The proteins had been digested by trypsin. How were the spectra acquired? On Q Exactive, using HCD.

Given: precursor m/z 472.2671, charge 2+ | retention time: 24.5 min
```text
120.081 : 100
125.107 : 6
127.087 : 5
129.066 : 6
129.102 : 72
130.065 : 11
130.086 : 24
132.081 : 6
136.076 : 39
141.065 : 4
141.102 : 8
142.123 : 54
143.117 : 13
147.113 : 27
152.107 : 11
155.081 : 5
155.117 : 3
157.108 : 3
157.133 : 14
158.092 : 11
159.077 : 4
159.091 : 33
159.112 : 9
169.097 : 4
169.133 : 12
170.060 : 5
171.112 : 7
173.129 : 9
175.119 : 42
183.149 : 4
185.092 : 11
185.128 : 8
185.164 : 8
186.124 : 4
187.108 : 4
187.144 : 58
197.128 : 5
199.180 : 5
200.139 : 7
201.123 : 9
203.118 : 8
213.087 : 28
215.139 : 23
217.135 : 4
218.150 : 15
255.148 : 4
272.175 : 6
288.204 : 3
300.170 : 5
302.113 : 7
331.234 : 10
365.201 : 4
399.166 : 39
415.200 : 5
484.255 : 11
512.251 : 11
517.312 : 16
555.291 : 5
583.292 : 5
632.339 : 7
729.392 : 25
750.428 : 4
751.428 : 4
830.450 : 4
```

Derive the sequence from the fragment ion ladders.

Neutral mass 942.520 Da (precursor m/z 472.2671, 2+).

y ladder from the C-terminus, baseline water + proton = 19.018:
y1 147.113: +128.095 = K
y2 218.150: +71.037 = A
y3 331.234: +113.084 = L/I
y4 517.312: +186.078 = W
y5 632.339: +115.027 = D
y6 729.392: +97.053 = P
Between the last y ion and the whole peptide (MH+): 214.13 = a gap that may be L/I + T (this step gives no order)

Result: [214.13 Da]PDWLAK, incomplete where a mass is shown. Each L may be isoleucine.

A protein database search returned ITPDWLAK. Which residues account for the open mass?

Gap 214.13 -> IT (214.132)
The peptide's calculated mass is 942.517 Da.

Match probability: 0.99
Annotated peaks: 147.113 y1 +K, 218.150 y2 +A, 331.234 y3 +L, 517.312 y4 +W, 632.339 y5 +D, 729.392 y6 +P, 365.201 y6²⁺, 215.139 b2 +IT, 129.102 y1-H2O, 130.086 y1-NH3, 200.139 y2-H2O, 201.123 y2-NH3, 197.128 b2-H2O, 187.144 a2, 399.166 internal PDW, 415.200 internal DWL, 512.251 internal PDWL, 159.091 Imm-W